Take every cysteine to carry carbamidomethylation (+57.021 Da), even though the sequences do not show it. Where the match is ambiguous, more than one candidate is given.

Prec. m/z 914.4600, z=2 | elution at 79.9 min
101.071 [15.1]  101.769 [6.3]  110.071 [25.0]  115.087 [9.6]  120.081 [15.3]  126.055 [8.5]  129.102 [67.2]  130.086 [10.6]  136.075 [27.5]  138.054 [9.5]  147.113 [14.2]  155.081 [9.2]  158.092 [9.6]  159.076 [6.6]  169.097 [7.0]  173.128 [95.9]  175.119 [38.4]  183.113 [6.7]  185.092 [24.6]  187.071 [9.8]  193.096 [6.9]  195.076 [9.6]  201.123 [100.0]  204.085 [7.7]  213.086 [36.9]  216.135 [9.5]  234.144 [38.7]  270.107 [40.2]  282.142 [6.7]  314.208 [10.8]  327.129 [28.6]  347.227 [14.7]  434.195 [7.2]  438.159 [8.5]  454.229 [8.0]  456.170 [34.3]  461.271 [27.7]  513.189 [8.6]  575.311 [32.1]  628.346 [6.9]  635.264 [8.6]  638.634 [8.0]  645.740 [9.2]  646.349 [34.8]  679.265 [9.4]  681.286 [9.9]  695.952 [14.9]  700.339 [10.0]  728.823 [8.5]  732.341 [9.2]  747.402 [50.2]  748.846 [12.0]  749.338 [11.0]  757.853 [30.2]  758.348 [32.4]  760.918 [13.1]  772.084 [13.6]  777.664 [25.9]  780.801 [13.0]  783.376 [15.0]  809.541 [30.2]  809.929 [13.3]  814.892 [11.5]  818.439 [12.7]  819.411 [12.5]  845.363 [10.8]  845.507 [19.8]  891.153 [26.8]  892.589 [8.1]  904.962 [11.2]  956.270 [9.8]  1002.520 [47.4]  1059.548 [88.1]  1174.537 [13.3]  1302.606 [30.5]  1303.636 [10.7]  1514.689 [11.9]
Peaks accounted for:
201.123	b2
173.128	a2
1059.548	y12
129.102	y1-18
747.402	y8
1002.520	y11
270.107	internal PDG
234.144	y2
213.086	internal PD
646.349	y7
456.170	internal PDGGE
575.311	y6
1302.606	y15
757.853	y17(2+)
327.129	internal PDGG
461.271	y5
185.092	internal PS
347.227	y3
147.113	y1
818.439	y9
748.846	y17-18(2+)
1514.689	y17
749.338	y17-17(2+)
314.208	b3
130.086	y1-17
187.071	internal GE
216.135	y2-18
155.081	internal GP
513.189	internal PDGGEG
628.346	y7-18
183.113	b2-18
159.076	internal SA
Suggested sequence: SLLPDGGEGPSATANGGLSK - 0.99
Mods: none; Formula: C76H126N22O30; Monoisotopic mass: 1826.9010 Da; Precursor mass error: +2.4 ppm; Share of listed intensity explained: 61%; Protein: P-selectin glycoprotein ligand 1 (SELPLG, Q14242); Protein's organism: Homo sapiens; Measured neutral mass: 1826.905 Da; Order not fixed by the main ion series: S1-L2, P4-D5, G6-E8, P10-S11

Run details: Sample species: Homo sapiens. Sample details: material: peripheral blood mononuclear cells; treatment: untreated control; extract: cytoplasmic proteins; method: LC-MS/MS, Q Exactive. Fragmented by HCD.